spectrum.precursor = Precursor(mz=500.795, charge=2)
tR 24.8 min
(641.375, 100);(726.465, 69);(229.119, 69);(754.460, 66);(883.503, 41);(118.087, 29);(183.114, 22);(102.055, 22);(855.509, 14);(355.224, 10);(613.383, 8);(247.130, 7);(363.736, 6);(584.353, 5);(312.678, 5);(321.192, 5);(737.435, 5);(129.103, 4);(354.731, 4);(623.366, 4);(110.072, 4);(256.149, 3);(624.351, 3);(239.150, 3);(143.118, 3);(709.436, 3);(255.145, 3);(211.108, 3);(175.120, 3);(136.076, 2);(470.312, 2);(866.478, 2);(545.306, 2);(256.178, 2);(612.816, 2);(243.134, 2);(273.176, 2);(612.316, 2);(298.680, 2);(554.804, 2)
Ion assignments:
641.375  b6
726.465  a7
229.119  y2-H2O
754.460  b7
883.503  b8
118.087  y1
102.055  immonium E
855.509  a8
613.383  a6
247.130  y2
584.353  b5
312.678  b6-NH3^2+
321.192  b6^2+
737.435  b7-NH3
623.366  b6-H2O
624.351  b6-NH3
239.150  b2-NH3
470.312  b4
866.478  b8-NH3
256.178  b2
243.134  IE internal
Shortlist:
- VRLTNGIEV - almost certain
Calculated monoisotopic mass: 999.5713 Da
Explained intensity: 85%
Bond coverage: 6 of 8
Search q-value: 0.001
Observed mass: 999.575 Da
Termini: one end was not made by the enzyme

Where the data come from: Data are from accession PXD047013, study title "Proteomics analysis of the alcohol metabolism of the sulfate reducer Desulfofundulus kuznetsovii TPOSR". The specimen is from Desulfofundulus sp. TPOSR. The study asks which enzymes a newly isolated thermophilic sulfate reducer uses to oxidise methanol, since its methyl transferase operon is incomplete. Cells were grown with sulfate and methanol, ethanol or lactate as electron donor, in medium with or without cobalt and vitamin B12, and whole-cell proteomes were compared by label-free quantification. The sample was digested using trypsin. Instrument and fragmentation method: Orbitrap Exploris 480, HCD.